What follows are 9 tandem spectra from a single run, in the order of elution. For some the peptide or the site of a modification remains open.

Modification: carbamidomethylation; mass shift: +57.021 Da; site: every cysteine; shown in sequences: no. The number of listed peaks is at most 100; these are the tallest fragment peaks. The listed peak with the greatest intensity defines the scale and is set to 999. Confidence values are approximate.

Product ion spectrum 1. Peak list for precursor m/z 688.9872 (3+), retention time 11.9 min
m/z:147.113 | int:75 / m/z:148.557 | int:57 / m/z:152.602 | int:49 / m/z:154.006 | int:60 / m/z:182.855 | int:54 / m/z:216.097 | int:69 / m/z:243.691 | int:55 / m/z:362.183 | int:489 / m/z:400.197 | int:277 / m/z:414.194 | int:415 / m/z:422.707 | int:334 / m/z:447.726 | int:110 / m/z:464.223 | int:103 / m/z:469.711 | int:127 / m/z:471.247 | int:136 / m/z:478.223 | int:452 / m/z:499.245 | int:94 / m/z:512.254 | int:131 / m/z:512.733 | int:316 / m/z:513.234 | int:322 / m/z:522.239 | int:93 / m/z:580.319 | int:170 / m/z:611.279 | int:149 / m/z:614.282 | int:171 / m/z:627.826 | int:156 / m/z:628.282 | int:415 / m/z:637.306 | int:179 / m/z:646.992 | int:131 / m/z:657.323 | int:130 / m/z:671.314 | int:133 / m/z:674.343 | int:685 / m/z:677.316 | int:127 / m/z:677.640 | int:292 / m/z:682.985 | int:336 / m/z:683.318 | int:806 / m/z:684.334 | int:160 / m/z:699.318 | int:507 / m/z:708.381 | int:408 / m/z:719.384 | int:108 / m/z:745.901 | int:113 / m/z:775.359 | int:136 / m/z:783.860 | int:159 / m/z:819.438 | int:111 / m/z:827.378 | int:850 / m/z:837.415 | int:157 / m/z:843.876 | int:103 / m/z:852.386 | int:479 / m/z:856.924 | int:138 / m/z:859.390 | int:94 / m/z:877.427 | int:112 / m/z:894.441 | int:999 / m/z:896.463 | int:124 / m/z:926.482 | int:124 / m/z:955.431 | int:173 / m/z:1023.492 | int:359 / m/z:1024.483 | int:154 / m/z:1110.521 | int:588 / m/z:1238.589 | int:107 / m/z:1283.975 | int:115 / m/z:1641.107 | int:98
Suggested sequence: (pyro)-QLHHEAQQSEGEQNYRK
Confidence in the match: almost certain
Close rivals: n/a
Calculated monoisotopic mass: 2063.9409 Da
Precursor mass error: -0.6 ppm
Intensity explained: 70%
Protein's organism: Homo sapiens
Peak identities: 894.441 is y7, 827.378 is b7, 683.318 is p-NH3+++, 1110.521 is y9, 699.318 is b6, 362.183 is b3, 852.386 is y14++, 478.223 is b8++, 628.282 is b5, 414.194 is b7++, 708.381 is y5, 1023.492 is y8, 682.985 is p-H2O+++, 513.234 is b9-NH3++, 512.733 is b9-H2O++, 955.431 is b8, 614.282 is y15+++, 580.319 is y4, 783.860 is y13++, 837.415 is y6, 611.279 is y10-NH3++, 471.247 is a4, 775.359 is y13-NH3++, 512.254 is y8++, 469.711 is b8-NH3++, 877.427 is y7-NH3, 447.726 is y7++, 1238.589 is y10, 843.876 is y14-NH3++, 499.245 is b4, 147.113 is y1, 216.097 is int(QS)

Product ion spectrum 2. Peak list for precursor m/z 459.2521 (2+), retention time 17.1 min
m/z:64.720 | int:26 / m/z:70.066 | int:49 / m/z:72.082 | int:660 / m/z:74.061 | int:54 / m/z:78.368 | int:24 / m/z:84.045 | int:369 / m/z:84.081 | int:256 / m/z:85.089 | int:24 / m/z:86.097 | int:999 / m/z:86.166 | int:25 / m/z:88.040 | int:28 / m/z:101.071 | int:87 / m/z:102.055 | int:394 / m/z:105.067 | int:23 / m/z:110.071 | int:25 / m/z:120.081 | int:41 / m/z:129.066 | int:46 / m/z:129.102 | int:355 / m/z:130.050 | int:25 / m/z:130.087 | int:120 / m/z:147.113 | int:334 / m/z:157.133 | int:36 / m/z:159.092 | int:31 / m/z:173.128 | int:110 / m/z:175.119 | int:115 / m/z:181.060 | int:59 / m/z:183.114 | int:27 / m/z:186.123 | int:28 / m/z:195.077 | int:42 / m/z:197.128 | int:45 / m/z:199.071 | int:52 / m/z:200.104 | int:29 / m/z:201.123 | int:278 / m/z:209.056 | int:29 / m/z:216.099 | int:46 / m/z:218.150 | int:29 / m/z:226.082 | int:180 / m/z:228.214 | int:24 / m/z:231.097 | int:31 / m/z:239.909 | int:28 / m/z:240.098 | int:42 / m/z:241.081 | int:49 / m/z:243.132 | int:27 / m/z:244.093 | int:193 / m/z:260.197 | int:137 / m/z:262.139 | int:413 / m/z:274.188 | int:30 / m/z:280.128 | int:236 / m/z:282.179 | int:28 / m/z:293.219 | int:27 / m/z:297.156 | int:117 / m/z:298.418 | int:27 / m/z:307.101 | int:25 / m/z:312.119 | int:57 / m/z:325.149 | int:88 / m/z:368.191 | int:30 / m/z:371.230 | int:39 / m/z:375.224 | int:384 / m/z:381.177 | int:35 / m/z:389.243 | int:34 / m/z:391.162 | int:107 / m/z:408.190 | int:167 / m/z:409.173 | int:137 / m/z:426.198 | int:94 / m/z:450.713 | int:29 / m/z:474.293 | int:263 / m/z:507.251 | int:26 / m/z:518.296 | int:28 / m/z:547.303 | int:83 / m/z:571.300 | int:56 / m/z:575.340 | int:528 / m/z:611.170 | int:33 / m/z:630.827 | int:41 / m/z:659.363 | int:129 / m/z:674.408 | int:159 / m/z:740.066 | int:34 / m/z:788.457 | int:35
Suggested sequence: ENVTVLDK
Confidence in the match: almost certain
Close rivals: n/a
Calculated monoisotopic mass: 916.4866 Da
Precursor mass error: +3.4 ppm
Intensity explained: 70%
Protein's organism: Homo sapiens
Peak identities: 86.097 is immonium L/I, 72.082 is immonium V, 575.340 is y5, 262.139 is y2, 102.055 is a1, 375.224 is y3, 84.045 is immonium E-H2O, 129.102 is y1-H2O, 147.113 is y1, 201.123 is int(VT), 474.293 is y4, 84.081 is immonium K-NH3, 244.093 is b2, 226.082 is b2-H2O, 674.408 is y6, 130.087 is y1-NH3, 173.128 is int(VT-CO), 426.198 is b4-H2O, 325.149 is b3-H2O, 74.061 is immonium T, 216.099 is a2, 788.457 is y7, 88.040 is immonium D, 183.114 is int(VT-H2O)

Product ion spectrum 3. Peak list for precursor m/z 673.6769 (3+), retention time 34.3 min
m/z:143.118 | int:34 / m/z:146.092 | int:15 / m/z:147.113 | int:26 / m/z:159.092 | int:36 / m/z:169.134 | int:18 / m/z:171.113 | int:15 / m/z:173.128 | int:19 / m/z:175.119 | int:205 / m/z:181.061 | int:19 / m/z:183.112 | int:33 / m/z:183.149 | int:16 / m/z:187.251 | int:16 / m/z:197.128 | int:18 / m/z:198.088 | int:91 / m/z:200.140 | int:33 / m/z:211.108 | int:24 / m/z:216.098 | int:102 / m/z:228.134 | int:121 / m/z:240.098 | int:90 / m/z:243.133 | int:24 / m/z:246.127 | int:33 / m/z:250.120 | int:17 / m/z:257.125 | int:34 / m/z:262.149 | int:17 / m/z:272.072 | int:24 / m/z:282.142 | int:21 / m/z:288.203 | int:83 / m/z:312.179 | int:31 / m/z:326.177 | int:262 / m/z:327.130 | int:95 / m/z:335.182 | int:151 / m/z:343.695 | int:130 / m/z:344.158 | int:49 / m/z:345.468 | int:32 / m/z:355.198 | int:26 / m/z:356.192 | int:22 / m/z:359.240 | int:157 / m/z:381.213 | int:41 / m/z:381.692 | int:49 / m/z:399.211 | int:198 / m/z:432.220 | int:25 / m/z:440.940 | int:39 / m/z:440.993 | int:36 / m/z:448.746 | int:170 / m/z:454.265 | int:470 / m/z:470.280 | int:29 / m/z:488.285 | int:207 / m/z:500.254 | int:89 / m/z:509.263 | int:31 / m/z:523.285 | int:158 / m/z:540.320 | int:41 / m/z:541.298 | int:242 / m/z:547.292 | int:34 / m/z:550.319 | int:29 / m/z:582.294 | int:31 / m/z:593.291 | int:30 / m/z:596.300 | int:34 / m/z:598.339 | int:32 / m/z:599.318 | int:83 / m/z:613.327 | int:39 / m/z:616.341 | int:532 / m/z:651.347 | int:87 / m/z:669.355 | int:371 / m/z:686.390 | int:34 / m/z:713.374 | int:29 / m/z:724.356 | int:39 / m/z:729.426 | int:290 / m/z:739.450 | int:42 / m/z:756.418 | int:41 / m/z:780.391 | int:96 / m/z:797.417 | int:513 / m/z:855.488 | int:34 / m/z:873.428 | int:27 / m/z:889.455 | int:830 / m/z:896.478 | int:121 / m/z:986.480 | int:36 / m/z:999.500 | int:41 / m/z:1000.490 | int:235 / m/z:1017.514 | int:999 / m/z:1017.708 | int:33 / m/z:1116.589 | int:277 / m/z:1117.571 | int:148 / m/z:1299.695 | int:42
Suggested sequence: (ac)-M(ox)LSAVSQQVQCIQEALR
Confidence in the match: highly likely
Close rivals: n/a
Calculated monoisotopic mass: 2017.9925 Da
Precursor mass error: +8.1 ppm
Intensity explained: 50%
Protein's organism: Homo sapiens
Peak identities: 1017.514 is y8, 889.455 is y7, 616.341 is y5, 729.426 is y6, 1116.589 is y9, 1000.490 is y8-NH3, 488.285 is y4, 175.119 is y1, 359.240 is y3, 228.134 is int(QV), 216.098 is int(SQ), 198.088 is int(SQ-H2O), 500.254 is y8-H2O++, 288.203 is y2, 599.318 is y5-NH3, 344.158 is int(SQQ), 999.500 is y8-H2O, 143.118 is int(AV-CO), 257.125 is int(QQ), 200.140 is int(QV-CO), 509.263 is y8++, 356.192 is int(QQV), 171.113 is int(AV)

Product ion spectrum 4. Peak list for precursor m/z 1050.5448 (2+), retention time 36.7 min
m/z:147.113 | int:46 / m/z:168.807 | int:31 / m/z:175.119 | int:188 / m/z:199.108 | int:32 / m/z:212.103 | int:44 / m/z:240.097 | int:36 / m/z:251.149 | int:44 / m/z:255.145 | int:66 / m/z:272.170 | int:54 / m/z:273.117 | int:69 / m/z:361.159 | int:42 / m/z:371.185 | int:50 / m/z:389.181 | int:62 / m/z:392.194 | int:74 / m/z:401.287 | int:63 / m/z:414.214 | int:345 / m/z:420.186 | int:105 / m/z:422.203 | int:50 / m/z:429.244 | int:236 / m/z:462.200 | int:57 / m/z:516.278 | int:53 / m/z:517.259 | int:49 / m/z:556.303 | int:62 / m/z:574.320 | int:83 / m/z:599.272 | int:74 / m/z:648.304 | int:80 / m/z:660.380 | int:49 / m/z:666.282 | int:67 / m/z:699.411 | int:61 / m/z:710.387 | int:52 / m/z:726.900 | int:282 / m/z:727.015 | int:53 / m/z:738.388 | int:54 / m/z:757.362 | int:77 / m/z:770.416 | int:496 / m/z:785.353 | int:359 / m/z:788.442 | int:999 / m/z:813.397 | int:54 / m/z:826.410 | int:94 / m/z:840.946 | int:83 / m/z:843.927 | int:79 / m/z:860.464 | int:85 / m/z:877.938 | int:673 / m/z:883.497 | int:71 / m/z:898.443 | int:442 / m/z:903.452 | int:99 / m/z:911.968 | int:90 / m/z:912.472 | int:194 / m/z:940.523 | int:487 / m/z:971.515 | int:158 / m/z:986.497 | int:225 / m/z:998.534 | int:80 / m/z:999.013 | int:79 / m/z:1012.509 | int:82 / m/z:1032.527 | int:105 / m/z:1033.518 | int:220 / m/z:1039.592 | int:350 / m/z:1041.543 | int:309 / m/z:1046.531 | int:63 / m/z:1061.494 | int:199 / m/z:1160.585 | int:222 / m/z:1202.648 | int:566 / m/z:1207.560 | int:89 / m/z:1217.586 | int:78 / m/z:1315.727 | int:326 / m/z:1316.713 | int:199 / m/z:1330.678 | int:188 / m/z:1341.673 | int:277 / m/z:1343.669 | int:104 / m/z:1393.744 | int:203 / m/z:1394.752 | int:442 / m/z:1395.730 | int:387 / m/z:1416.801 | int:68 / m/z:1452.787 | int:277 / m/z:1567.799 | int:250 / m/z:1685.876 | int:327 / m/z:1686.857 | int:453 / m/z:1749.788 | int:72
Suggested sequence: SANFLDHLYVGIPRPSGEK
Confidence in the match: almost certain
Close rivals: n/a
Calculated monoisotopic mass: 2099.0800 Da
Precursor mass error: -2.4 ppm
Intensity explained: 45%
Protein's organism: Homo sapiens
Peak identities: 1202.648 is y11, 770.416 is y7, 940.523 is y9, 898.443 is b8, 785.353 is b7, 1039.592 is y10, 414.214 is int(HLY), 1315.727 is y12, 1041.543 is p-H2O++, 726.900 is y13++, 1452.787 is y13, 1567.799 is y14, 1160.585 is b10, 1061.494 is b9, 1330.678 is b12, 971.515 is y17++, 420.186 is b4, 840.946 is b15++, 648.304 is b6, 998.534 is y18-NH3++, 1217.586 is b11, 757.362 is a7, 392.194 is a4, 883.497 is y8, 273.117 is b3, 517.259 is y5, 147.113 is y1, 251.149 is int(HL)

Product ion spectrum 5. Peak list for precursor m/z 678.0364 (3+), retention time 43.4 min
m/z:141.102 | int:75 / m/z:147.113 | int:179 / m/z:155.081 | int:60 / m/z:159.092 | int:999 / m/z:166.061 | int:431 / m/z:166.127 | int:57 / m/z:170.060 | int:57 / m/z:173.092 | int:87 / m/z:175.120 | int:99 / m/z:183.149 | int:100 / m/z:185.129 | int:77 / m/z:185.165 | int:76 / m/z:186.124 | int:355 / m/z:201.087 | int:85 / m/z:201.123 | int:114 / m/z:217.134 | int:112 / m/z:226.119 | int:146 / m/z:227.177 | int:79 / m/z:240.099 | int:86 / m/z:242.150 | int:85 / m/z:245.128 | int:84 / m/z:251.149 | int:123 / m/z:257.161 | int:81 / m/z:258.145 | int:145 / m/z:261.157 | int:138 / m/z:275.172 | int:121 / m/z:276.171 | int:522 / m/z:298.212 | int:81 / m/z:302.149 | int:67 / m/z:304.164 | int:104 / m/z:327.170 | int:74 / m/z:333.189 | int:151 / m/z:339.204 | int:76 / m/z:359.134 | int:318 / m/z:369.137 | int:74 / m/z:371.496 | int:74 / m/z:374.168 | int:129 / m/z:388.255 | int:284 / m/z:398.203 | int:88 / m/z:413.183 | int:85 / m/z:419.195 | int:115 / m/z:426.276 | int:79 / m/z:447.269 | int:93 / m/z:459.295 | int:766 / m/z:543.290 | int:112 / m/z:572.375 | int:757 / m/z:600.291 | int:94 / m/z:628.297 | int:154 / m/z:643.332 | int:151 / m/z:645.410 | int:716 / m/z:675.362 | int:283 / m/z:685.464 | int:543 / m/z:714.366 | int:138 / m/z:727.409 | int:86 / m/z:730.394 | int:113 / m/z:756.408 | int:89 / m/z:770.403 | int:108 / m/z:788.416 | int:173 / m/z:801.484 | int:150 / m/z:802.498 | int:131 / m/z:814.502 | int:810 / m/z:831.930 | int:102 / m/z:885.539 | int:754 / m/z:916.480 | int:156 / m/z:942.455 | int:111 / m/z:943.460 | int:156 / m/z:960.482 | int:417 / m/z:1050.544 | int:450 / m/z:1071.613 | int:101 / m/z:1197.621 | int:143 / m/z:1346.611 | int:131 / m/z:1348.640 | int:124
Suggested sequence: GKFPQTATEWAEILALQK with an M+1 precursor
Confidence in the match: highly likely
Close rivals: n/a
Calculated monoisotopic mass: 2030.0837 Da
Intensity explained: 60%
Protein's organism: Homo sapiens
Peak identities: 159.092 is immonium W, 814.502 is y7, 459.295 is y4, 572.375 is y5, 885.539 is y8, 685.464 is y6, 276.171 is int(KF), 960.482 is b9, 186.124 is b2, 388.255 is y3, 147.113 is y1, 943.460 is b9-NH3, 628.297 is int(PQTATE), 333.189 is b3, 226.119 is int(PQ), 258.145 is y2-NH3, 1346.611 is b12, 275.172 is y2, 730.394 is b7, 217.134 is int(FP-CO), 942.455 is b9-H2O, 1071.613 is y9, 600.291 is b11-H2O++, 398.203 is int(PQTA), 173.092 is int(TA), 201.087 is int(AE), 242.150 is int(LQ), 245.128 is int(FP), 298.212 is int(ILA), 257.161 is y2-H2O, 227.177 is int(IL), 185.129 is int(LA), 155.081 is int(TA-H2O)

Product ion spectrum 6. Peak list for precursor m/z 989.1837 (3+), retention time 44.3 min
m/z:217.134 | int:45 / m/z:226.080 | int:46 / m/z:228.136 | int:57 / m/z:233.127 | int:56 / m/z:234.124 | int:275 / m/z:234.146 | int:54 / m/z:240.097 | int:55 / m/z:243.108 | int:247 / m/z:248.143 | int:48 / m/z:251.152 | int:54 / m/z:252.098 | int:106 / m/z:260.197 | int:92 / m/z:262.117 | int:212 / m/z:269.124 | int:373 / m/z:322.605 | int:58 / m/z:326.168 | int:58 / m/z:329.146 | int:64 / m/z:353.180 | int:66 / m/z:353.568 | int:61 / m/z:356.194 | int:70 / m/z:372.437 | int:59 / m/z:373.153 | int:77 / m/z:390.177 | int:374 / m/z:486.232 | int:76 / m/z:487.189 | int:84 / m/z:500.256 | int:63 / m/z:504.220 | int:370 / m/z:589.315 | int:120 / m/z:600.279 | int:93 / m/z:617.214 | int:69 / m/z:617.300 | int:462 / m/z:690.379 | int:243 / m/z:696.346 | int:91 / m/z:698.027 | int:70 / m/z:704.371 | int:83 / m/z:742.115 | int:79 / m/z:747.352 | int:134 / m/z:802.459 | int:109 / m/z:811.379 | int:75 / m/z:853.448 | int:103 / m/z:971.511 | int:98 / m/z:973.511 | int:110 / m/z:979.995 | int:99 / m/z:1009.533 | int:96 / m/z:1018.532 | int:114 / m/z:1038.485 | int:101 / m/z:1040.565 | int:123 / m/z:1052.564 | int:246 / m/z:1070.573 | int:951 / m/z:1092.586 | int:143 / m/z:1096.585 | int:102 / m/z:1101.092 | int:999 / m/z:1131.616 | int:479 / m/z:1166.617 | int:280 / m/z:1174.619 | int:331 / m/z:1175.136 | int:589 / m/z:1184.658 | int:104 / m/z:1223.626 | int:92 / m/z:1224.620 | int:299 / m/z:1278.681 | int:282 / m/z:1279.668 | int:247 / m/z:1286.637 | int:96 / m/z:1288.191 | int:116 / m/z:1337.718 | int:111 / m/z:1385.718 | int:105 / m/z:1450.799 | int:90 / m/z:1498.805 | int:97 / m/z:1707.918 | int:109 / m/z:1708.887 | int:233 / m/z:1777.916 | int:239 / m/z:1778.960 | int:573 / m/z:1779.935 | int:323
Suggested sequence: NFQNIFPPSATLHLSNIPPSVTVDDLK with an M+1 precursor
Confidence in the match: more likely than not
Close rivals: NFQNIFPPSATLHLSN(deam)IPPSVTVDDLK (less likely)
Either deamidation, or the instrument picked a heavier isotope.
Protein's organism: Homo sapiens
Peak identities, taking the likeliest candidate: 1101.092 is y21++, 1070.573 is y10, 617.300 is b5, 390.177 is b3, 504.220 is b4, 1174.619 is y22++, 1166.617 is y11-NH3, 234.124 is a2, 1279.668 is y12-H2O, 243.108 is int(QN), 1052.564 is y20++, 262.117 is b2, 1092.586 is y21-NH3++, 747.352 is b6-NH3, 589.315 is y5, 1288.191 is y24++, 973.511 is y9, 600.279 is b5-NH3, 260.197 is y2, 487.189 is b4-NH3, 373.153 is b3-NH3, 356.194 is int(QNI), 353.180 is int(PPSA), 228.136 is int(NI), 251.152 is int(LH)

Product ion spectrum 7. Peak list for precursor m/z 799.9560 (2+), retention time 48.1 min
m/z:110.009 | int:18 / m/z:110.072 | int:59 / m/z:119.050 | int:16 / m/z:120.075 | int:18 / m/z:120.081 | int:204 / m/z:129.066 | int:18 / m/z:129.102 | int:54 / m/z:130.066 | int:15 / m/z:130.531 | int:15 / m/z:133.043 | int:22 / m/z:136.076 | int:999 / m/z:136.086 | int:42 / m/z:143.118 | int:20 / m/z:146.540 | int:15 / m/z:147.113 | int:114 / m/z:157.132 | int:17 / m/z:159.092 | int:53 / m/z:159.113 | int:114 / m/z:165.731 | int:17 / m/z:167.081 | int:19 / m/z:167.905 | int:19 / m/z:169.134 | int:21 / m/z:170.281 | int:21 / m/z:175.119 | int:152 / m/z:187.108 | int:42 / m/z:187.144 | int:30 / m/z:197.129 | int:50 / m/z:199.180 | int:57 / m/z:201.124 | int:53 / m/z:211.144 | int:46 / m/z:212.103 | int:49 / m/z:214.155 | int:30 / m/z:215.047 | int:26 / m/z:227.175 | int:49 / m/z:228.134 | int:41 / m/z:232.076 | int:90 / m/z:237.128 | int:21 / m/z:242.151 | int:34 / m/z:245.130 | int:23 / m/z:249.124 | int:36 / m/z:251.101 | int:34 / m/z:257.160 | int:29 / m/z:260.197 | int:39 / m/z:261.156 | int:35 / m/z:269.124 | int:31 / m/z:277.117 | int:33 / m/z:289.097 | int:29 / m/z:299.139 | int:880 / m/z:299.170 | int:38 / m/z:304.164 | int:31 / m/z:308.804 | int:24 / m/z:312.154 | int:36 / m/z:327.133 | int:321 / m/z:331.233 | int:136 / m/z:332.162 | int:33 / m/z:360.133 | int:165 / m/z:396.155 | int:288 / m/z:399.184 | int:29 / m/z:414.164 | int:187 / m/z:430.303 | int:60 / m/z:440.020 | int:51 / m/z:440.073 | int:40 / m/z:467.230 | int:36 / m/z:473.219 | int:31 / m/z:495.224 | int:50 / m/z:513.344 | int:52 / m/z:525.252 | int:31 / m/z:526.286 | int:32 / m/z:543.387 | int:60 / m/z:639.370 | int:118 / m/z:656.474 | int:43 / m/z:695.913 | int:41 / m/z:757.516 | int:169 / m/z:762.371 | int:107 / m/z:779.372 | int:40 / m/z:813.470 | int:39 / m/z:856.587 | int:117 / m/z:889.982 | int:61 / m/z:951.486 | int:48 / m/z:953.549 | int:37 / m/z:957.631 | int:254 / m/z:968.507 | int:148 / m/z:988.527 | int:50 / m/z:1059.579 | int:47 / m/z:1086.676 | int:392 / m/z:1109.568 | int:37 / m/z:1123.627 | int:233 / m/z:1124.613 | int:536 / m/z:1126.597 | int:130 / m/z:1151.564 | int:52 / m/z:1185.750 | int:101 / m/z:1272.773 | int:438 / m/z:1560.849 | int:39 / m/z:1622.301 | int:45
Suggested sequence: YYSVETVTLLVALK
Confidence in the match: almost certain
Close rivals: n/a
Calculated monoisotopic mass: 1597.8967 Da
Precursor mass error: +0.5 ppm
Intensity explained: 57%
Peak identities: 136.076 is immonium Y, 299.139 is a2, 1272.773 is y12, 1086.676 is y10, 327.133 is b2, 396.155 is b3-H2O, 957.631 is y9, 414.164 is b3, 757.516 is y7, 331.233 is y3, 856.587 is y8, 147.113 is y1, 159.113 is int(SV-CO), 1185.750 is y11, 430.303 is y4, 543.387 is y5, 199.180 is int(LL-CO), 129.102 is y1-H2O, 201.124 is int(TV), 495.224 is b4-H2O, 227.175 is int(LL), 656.474 is y6, 187.108 is int(SV), 260.197 is y2, 251.101 is int(YS)

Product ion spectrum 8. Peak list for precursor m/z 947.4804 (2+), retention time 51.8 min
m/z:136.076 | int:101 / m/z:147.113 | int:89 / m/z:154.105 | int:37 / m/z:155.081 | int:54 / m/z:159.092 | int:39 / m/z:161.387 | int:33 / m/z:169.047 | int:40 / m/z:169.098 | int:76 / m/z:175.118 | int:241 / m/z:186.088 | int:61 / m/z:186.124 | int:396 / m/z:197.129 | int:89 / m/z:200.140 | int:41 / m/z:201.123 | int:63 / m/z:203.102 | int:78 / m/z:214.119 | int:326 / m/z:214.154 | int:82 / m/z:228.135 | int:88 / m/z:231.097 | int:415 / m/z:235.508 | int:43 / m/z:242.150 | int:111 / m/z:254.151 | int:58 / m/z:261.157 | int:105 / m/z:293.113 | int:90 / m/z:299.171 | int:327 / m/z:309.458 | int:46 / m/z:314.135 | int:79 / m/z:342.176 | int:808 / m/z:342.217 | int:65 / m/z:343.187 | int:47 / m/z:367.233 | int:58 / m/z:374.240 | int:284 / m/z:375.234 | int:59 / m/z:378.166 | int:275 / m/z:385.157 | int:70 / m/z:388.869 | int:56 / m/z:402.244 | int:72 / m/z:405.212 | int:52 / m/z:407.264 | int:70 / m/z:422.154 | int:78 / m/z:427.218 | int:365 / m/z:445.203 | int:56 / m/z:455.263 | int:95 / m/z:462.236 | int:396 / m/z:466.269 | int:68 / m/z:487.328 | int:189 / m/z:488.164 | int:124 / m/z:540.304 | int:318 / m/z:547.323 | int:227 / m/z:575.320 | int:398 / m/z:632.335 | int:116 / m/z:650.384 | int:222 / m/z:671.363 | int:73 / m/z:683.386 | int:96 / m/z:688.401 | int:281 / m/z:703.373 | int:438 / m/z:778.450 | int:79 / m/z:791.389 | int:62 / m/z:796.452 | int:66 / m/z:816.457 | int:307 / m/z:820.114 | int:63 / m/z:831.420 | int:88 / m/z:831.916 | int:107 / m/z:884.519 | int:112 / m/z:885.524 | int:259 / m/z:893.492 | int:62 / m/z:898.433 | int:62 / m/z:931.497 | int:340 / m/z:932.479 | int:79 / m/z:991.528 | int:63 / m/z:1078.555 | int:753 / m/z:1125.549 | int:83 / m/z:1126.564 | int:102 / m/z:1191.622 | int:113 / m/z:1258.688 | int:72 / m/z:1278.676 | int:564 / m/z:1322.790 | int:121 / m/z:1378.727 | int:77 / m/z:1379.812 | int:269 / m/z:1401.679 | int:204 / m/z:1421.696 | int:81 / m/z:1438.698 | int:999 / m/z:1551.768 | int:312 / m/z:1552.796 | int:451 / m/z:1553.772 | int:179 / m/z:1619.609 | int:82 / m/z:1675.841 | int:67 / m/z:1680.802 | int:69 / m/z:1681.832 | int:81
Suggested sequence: NVQICSIFDIATELNR with an M+1 precursor
Confidence in the match: highly likely
Close rivals: n/a
Calculated monoisotopic mass: 1891.9462 Da
Intensity explained: 46%
Protein's organism: Homo sapiens
Peak identities: 1438.698 is y12, 342.176 is b3, 1078.555 is y9, 1278.676 is y11, 703.373 is y6, 231.097 is int(TE), 186.124 is a2, 931.497 is y8, 214.119 is b2, 1551.768 is y13, 816.457 is y7, 175.118 is y1, 632.335 is y5, 1191.622 is y10, 242.150 is int(QI), 831.916 is y14-NH3++, 455.263 is b4, 831.420 is y14-H2O++, 228.135 is int(VQ), 214.154 is int(QI-CO), 203.102 is int(TE-CO), 402.244 is y3, 201.123 is int(SI), 200.140 is int(VQ-CO)

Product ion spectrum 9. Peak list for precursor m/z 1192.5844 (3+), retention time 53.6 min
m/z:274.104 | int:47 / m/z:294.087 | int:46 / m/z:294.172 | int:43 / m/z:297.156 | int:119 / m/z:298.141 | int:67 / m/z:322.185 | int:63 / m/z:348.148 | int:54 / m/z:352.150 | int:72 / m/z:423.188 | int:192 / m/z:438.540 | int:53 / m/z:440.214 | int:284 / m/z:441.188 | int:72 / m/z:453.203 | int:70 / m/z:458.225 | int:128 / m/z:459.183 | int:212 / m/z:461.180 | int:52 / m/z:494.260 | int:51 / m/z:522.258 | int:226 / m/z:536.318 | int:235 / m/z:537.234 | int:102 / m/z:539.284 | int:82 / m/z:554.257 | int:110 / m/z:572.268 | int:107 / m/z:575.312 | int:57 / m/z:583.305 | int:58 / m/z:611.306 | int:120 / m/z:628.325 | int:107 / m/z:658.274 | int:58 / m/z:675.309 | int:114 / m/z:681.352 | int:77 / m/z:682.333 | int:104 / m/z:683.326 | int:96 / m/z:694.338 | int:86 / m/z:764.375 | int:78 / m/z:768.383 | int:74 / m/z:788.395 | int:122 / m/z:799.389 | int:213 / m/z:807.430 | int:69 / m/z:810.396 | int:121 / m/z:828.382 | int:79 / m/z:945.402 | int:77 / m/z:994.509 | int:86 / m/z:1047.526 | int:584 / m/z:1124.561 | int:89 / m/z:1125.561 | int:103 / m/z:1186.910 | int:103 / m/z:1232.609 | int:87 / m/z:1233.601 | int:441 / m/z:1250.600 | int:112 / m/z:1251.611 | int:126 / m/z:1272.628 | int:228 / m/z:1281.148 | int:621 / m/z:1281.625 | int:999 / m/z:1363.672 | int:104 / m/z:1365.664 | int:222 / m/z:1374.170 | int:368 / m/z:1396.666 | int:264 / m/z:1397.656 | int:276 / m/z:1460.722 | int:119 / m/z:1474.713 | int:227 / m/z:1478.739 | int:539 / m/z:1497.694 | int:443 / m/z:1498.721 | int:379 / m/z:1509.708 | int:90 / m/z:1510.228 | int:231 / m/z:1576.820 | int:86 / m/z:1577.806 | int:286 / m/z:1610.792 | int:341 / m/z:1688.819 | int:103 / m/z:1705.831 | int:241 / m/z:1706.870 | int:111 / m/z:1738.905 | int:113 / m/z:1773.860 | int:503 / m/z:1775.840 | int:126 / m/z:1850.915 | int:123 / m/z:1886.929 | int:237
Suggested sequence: QIDTVAAEWPAQTNYLYLTYWGTTHDLTFR with an M+1 precursor
Confidence in the match: more likely than not
Close rivals: QIDTVAAEWPAQTN(deam)YLYLTYWGTTHDLTFR (less likely)
Either deamidation, or the instrument picked a heavier isotope.
Protein's organism: Homo sapiens
Peak identities, taking the likeliest candidate: 1281.148 is y21++, 1047.526 is y9, 1773.860 is y14, 1497.694 is y12, 1233.601 is y10, 1374.170 is y22++, 1610.792 is y13, 440.214 is b4-H2O, 1396.666 is y11, 1886.929 is y15, 536.318 is y4, 1272.628 is y21-NH3++, 1365.664 is y22-NH3++, 458.225 is b4, 788.395 is y6, 810.396 is b8-H2O, 611.306 is b6-NH3, 297.156 is int(PAQ), 675.309 is int(PAQTNY), 554.257 is int(NYLY), 628.325 is b6, 682.333 is b7-NH3, 1688.819 is b15, 1509.708 is y25++, 1124.561 is y18-NH3++, 1232.609 is y20++, 539.284 is b5-H2O, 681.352 is b7-H2O, 322.185 is y2

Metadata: The analysed material came from Homo sapiens. For these spectra the fragmentation method was HCD.